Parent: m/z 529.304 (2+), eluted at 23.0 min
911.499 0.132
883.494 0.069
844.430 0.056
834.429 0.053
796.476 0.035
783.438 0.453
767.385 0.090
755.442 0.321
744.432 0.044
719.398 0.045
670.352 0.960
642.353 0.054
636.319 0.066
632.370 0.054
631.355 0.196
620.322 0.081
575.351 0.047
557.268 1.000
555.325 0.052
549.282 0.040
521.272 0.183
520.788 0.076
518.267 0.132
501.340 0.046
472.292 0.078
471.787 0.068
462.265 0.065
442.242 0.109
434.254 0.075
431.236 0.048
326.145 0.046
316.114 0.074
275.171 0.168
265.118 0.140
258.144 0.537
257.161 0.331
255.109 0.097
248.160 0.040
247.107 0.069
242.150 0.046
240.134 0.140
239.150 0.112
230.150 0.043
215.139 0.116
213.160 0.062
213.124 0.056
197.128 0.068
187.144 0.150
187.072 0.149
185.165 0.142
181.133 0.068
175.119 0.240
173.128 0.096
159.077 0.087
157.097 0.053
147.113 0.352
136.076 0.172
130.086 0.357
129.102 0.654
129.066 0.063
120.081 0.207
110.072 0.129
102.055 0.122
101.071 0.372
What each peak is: y1 (147.113), y2 (275.171), y4 (501.340), b5 (557.268), b6 (670.352), b7 (783.438), b8 (911.499), y1-H2O (129.102), y1-NH3 (130.086), y2-H2O (257.161), y2-NH3 (258.144), a1 (102.055), a6 (642.353), a7 (755.442), a8 (883.494), prec-NH3 2+ (520.788), int(LQ) (242.150), imm(Q) (101.071)
Rank 1: EAERALLQK (confidence 95%)
PTMs: none; Elemental formula: C45H80N14O15; Bonds covered: 4 of 8; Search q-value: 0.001; Residues the ladder does not order: E1-A5

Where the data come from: Species sampled: Homo sapiens. Sample details: strain: Fujioka; material: cultured cells, crosslinked nuclear lysate; clinical group: acute myeloid leukemia; treatment: FOXC1 antibody pull-down; extract: RIME immunoprecipitate. The digest was prepared with trypsin. Which instrument and fragmentation? Q Exactive and HCD.